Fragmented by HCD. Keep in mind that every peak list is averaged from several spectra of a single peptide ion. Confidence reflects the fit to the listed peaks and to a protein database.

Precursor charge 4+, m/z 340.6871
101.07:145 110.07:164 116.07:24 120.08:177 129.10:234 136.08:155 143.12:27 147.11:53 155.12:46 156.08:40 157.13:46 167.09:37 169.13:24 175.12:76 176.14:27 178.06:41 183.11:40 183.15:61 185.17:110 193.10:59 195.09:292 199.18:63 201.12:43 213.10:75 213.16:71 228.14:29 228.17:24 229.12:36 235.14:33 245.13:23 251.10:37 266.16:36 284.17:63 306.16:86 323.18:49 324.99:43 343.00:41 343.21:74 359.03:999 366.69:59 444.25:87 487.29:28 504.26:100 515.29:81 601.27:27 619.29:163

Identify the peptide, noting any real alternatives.
KVTDALLDYGHK
Estimated probability: 0.99
Competing matches: nothing close

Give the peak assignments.
110.07  Imm-H
129.10  y1-H2O
136.08  Imm-Y
147.11  y1
228.17  b2
266.16  y2-H2O
284.17  y2
323.18  y3-H2O
366.69  y6^2+
444.25  b4
487.29  a5
504.26  y4
515.29  b5
601.27  y5-H2O
619.29  y5